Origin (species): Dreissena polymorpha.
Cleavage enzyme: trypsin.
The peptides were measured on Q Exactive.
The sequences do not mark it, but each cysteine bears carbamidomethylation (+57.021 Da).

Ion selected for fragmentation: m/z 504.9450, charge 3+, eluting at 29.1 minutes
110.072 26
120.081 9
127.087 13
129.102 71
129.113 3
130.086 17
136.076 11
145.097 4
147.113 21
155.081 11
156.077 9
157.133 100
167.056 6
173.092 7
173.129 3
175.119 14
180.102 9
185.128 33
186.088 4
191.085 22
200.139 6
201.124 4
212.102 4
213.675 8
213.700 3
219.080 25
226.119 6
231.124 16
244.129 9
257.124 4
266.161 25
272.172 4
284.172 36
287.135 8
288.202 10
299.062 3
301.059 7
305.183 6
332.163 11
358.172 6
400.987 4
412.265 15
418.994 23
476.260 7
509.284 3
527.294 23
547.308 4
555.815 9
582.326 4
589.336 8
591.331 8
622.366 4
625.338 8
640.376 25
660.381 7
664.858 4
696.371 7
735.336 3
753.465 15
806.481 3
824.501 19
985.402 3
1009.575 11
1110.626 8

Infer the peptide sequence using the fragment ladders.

The uncharged mass of the precursor at m/z 504.9450 (3+) is 1511.813 Da.

y ladder, starting at 19.018 for water plus a proton, read from the C-terminus:
y1 147.113: +128.095 = K
y2 284.172: +137.059 = H
y3 412.265: +128.093 = K
y4 527.294: +115.029 = D
y5 640.376: +113.082 = L/I
y6 753.465: +113.089 = L/I
y7 824.501: +71.036 = A
y9 1009.575: +185.074 = a gap (could be A + N, or G + Q, in either order)
y10 1110.626: +101.051 = T
MH+ - last y ion: 402.19 = an unresolved gap

b series, N-terminal residue first, counted from a proton (1.007):
b2 185.128: +184.121 = a gap (could be A + L/I, in either order)
b3 332.163: +147.035 = M(+15.99)

From b 332.163, y 1110.626 and the neutral mass: 71.04 = A

That gives <gap 184.121>M(+15.99)AT<gap 185.074>ALLDKHK; these steps do not settle the rest. I and L are not distinguished.

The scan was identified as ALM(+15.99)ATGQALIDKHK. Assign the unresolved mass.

Gap 184.121 -> AL (184.121)
Gap 185.074 -> GQ (185.080)
The whole peptide comes to 1511.813 Da, against 1511.813 measured.

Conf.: 99%
Peak assignments:
  157.133 a2
  129.102 y1-18
  284.172 y2
  185.128 b2
  110.072 immonium H
  219.080 internal M(+15.99)A
  640.376 y5
  266.161 y2-18
  527.294 y4
  191.085 internal M(+15.99)A-28
  147.113 y1
  824.501 y7
  130.086 y1-17
  412.265 y3
  753.465 y6
  332.163 b3
  1009.575 y9
  155.081 internal AT-18
  244.129 internal DK
  555.815 y10^2+
  1110.626 y10
  591.331 y11^2+
  287.135 internal TGQ
  173.092 internal AT
  696.371 b8-64
  358.172 internal ATGQ
  547.308 y10-17^2+
  622.366 y5-18
  664.858 y12^2+
  186.088 internal GQ
  257.124 internal GQA
  582.326 y11-18^2+
  145.097 internal AT-28
  806.481 y7-18
  509.284 y4-18